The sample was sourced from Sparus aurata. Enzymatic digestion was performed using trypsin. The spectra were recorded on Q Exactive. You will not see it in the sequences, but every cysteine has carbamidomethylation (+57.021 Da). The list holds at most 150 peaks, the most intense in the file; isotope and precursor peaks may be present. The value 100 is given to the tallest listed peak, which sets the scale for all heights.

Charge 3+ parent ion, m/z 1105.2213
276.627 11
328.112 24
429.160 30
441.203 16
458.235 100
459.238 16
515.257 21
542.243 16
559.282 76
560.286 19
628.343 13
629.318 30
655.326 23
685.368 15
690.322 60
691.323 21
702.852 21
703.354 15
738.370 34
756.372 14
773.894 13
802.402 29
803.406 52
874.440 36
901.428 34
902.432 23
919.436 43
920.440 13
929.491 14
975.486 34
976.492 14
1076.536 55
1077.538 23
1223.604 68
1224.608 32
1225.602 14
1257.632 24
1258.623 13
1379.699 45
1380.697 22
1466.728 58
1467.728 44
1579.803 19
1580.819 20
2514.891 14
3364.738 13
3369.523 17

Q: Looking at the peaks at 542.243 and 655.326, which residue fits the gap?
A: They sit 113.083 apart, and that matches leucine or isoleucine (L/I) (residue mass 113.084).

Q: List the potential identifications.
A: TPDDILTYPQLFAAGMLSGVFTTAIMTPGER
Confidence in the match: highly likely, 95%

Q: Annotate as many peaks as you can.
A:
458.235 → y4
559.282 → y5
1223.604 → y11
690.322 → y6
1466.728 → y14
1076.536 → y10
803.406 → y7
1379.699 → y13
1467.728 → y14 isotope
919.436 → b8
874.440 → y8
738.370 → b7-H2O
975.486 → y9
901.428 → b8-H2O
1224.608 → y11 isotope
429.160 → b4
328.112 → internal PDD
1257.632 → b11
1077.538 → y10 isotope
902.432 → b8-H2O isotope
655.326 → b6
1380.697 → y13 isotope
691.323 → y6 isotope
1580.819 → y15 isotope
560.286 → y5 isotope
1579.803 → y15
542.243 → b5
441.203 → y4-NH3
459.238 → y4 isotope
756.372 → b7
976.492 → y9 isotope
1225.602 → y11 2nd isotope
920.440 → b8 isotope
628.343 → internal PQLFAA